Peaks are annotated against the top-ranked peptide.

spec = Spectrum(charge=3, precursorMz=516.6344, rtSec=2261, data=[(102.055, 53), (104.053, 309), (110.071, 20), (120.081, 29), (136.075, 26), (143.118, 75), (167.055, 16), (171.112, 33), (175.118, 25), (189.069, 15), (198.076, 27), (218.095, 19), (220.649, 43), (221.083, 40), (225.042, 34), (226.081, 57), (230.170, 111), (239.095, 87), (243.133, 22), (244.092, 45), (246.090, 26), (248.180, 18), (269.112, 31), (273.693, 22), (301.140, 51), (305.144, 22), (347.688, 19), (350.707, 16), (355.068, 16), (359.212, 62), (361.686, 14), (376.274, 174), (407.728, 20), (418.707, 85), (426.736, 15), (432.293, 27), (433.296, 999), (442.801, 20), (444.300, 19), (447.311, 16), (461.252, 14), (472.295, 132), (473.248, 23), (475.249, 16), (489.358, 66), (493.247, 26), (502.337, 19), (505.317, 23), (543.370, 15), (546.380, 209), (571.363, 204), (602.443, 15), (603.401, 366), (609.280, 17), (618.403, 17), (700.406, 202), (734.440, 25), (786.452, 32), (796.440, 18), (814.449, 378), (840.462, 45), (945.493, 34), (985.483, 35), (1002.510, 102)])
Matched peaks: y1 = 376.274, y2 = 433.296, y3 = 546.380, y3++ = 273.693, y4 = 603.401, y5 = 734.440, b1 = 359.212, b2 = 472.295, b3 = 571.363, b4 = 700.406, b5 = 814.449, b6 = 945.493, b7 = 1002.510, b5-H2O = 796.440, b7-NH3 = 985.483, a2 = 444.300, a3 = 543.370, a5 = 786.452, int. GL-CO = 143.118, int. GL = 171.112, int. MG = 189.069, int. NM-CO = 218.095, int. EN-H2O = 226.081, int. EN = 244.092, int. NM = 246.090, Imm-E = 102.055, Imm-M = 104.053, cleaved tag = 230.170
Matches: {"(+229.16)-EIVENMGLGK(+229.16)": "99%"}
Share of listed intensity explained: 79%
Protein: NADH-quinone oxidoreductase subunit M (DQK91_03435, A0A6P1ZKV0)
Residues: 358-367
Taxon: Oceanidesulfovibrio marinus
Stretches of unproven order: none

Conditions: Source organism: Oceanidesulfovibrio marinus. Cleaved with trypsin. Mass spectrometer Q Exactive Plus, fragmentation HCD.